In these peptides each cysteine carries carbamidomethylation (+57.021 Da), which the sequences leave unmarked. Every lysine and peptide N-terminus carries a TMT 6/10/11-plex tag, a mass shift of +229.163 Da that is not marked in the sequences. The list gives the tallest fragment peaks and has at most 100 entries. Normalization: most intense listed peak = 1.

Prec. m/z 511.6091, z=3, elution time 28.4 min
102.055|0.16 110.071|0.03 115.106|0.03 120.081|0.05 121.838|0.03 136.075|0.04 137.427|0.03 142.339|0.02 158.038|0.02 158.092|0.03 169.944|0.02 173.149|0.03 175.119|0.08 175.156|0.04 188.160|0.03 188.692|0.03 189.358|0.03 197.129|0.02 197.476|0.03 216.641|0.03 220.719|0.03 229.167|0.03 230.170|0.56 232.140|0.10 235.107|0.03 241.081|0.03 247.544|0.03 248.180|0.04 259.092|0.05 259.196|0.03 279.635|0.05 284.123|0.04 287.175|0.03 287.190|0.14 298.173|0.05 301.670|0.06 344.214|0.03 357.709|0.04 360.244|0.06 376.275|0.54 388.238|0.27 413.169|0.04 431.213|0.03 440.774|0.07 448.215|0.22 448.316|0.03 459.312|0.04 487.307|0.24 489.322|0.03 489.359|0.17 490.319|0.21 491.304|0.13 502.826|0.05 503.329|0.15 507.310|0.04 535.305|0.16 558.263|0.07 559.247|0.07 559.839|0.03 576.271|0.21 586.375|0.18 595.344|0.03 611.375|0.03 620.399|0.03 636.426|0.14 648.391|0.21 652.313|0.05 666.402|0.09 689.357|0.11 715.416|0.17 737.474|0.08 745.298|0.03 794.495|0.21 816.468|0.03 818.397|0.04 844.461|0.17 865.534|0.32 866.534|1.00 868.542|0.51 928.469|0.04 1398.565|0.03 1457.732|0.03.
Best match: SAVVEELQSEGR
Est. probability: 0.99
Modified residues: only the fixed ones | Monoisotopic mass: 1531.8045 Da | Precursor mass error: +0.6 ppm | Share of listed intensity explained: 34% | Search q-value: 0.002 | From protein: P-type Zn(2+) transporter (E8L03_08685, A0ABX6NEG3) | Protein's organism: Oceanidesulfovibrio marinus | Observed mass: 1531.805 Da
Labelled peaks:
m/z 102.055: E immonium
m/z 158.092: y1-NH3
m/z 175.119: y1
m/z 230.170: whole tag
m/z 232.140: y2
m/z 279.635: y5-H2O^2
m/z 360.244: a2
m/z 388.238: b2
m/z 448.215: y4
m/z 459.312: a3
m/z 487.307: b3
m/z 558.263: y5-H2O
m/z 559.247: y5-NH3
m/z 576.271: y5
m/z 586.375: b4
m/z 689.357: y6
m/z 715.416: b5
m/z 816.468: a6
m/z 818.397: y7
m/z 844.461: b6

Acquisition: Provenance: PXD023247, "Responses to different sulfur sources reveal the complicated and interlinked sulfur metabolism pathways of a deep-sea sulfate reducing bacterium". The sample was sourced from Oceanidesulfovibrio marinus. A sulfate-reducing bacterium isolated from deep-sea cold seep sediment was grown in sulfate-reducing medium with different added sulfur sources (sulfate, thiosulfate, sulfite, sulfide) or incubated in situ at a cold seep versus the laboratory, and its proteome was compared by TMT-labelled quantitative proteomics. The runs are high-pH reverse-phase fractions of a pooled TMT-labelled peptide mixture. Peptides were produced with trypsin as the protease. The peptide ions were fragmented by HCD; the mass spectrometer was Q Exactive Plus.